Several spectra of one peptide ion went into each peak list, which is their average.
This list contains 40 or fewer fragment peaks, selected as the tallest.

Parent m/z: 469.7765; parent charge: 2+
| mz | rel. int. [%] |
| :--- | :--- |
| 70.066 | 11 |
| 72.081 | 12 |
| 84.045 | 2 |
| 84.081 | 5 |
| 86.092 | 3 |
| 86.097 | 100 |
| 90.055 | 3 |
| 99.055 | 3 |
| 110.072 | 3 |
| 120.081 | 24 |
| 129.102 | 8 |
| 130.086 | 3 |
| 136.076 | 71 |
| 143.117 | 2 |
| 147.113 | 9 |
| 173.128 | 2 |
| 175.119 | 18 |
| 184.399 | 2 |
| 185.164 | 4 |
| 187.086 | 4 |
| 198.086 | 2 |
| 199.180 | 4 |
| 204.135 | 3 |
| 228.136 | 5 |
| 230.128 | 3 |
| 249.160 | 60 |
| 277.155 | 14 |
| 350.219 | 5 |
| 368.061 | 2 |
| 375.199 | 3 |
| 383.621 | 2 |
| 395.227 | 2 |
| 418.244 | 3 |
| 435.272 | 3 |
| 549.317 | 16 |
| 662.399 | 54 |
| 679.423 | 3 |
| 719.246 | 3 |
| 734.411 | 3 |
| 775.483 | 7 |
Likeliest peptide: YILNFLR
How sure: 40%
Other contenders: YIINIFR - 25%; YLLNLFR - 25%
Assignments for the leading candidate: imm. L/I (86.097); imm. F (120.081); imm. Y (136.076); y1 (175.119); internal LN (228.136); a2 (249.160); b2 (277.155); internal LNF (375.199); y3-NH3 (418.244); y3 (435.272); y4 (549.317); y5 (662.399); y6 (775.483)

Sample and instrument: Sampled organism(s): Mus musculus. Which fragmentation method? HCD.